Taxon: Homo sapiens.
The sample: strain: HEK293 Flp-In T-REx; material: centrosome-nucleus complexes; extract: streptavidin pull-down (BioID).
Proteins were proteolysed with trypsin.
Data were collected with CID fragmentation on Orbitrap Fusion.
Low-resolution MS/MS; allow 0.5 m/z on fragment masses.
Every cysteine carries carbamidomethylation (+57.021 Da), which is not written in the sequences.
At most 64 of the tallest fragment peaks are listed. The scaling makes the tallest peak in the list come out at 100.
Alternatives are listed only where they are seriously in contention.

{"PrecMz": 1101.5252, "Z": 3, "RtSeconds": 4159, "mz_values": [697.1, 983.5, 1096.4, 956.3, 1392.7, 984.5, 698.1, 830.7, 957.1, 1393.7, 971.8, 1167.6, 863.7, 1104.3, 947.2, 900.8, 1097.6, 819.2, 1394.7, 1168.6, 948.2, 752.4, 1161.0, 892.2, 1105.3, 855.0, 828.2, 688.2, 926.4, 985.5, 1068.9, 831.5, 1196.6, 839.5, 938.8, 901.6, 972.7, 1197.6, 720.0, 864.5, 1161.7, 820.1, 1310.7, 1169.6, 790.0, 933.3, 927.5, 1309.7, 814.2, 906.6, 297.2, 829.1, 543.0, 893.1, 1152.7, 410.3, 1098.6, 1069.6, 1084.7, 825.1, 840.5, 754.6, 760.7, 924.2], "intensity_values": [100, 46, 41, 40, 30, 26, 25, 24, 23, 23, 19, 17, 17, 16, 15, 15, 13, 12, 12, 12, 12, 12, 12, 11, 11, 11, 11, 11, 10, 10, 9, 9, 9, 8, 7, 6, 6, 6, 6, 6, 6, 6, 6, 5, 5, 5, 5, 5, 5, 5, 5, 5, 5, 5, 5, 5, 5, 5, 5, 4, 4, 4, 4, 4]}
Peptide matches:
#1 VM(+15.99)SNLVEHNGVLESEAGQPQALGSSGTCSSLK (90%)
Mods: oxidation on M2
Theoretical neutral mass: 3301.5555 Da
Matched intensity: 58%
Bonds covered: 12 of 31
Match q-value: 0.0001
From protein: Ribosomal RNA processing protein 1 homolog B (RRP1B, Q14684)
Taxon: Homo sapiens
Observed mass: 3301.554 Da
Order taken from the database: V1-V11, S14-E15, P19-Q20, G23-S24, G26-K32
Interpreted peaks:
mz,ion
752.4,y7
839.5,y8
983.5,y10
1096.4,y11
1167.6,y12
1392.7,y14
697.1,y14(2+)
825.1,y17(2+)
1196.6,b11
1309.7,b12
720.0,b13(2+)
828.2,b15(2+)
863.7,b16(2+)
892.2,b17(2+)
956.3,b18(2+)
1104.3,b21(2+)
1161.0,b22(2+)
1069.6,a10
926.4,y9 or b8
1068.9,b20(2+) or y31(3+)
840.5,y8 M+1
984.5,y10 M+1
1168.6,y12 M+1
1197.6,b11 M+1
1393.7,y14 M+1